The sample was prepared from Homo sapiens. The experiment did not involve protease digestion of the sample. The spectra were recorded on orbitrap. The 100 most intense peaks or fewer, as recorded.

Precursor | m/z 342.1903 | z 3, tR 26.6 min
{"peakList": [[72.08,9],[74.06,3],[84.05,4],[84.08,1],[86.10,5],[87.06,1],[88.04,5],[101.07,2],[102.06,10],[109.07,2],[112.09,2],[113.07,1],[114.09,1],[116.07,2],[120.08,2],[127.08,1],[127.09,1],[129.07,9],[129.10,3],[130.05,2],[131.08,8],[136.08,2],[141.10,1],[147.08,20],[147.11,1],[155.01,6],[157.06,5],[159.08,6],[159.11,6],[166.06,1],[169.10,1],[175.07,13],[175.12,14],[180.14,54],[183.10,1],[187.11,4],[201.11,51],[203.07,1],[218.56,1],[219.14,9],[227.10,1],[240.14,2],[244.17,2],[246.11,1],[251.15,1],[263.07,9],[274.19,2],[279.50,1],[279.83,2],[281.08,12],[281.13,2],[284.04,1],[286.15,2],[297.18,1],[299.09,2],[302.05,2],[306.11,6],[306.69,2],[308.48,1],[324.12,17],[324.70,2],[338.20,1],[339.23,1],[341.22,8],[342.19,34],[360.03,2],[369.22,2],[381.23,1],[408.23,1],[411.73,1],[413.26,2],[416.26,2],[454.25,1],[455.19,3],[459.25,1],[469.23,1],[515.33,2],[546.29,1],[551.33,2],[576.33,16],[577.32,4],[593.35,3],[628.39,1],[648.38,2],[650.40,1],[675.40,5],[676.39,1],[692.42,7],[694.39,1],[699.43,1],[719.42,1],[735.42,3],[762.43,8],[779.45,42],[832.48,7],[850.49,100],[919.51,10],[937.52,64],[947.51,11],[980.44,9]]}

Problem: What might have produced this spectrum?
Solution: SSASVYRVR, probability 0.99

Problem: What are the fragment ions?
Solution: 175.12 y1, 274.19 y2, 593.35 y4, 297.18 y4++, 692.42 y5, 779.45 y6, 850.49 y7, 937.52 y8, 175.07 b2, 246.11 b3, 413.26 y3-NH3, 576.33 y4-NH3, 675.40 y5-NH3, 338.20 y5-NH3++, 762.43 y6-NH3, 381.23 y6-H2O++, 832.48 y7-H2O, 919.51 y8-H2O, 157.06 b2-H2O, 147.08 a2, 342.19 p+++, 131.08 internal-SA-CO, 159.08 internal-SA, 159.11 internal-SV-CO, 169.10 internal-SV-H2O, 187.11 internal-SV, 72.08 immonium V, 112.09 immonium R-NH3, 136.08 immonium Y

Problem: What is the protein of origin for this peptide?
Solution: Serine/threonine-protein kinase Kist (UHMK1, Q8TAS1), residues 33 to 41.

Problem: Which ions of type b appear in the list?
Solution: b2 and b3.

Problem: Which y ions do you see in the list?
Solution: y1, y2, y4, y5, y6, y7 and y8.

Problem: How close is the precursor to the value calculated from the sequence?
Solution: The calculated m/z equals 342.1893; accordingly, the error equals +2.9 ppm.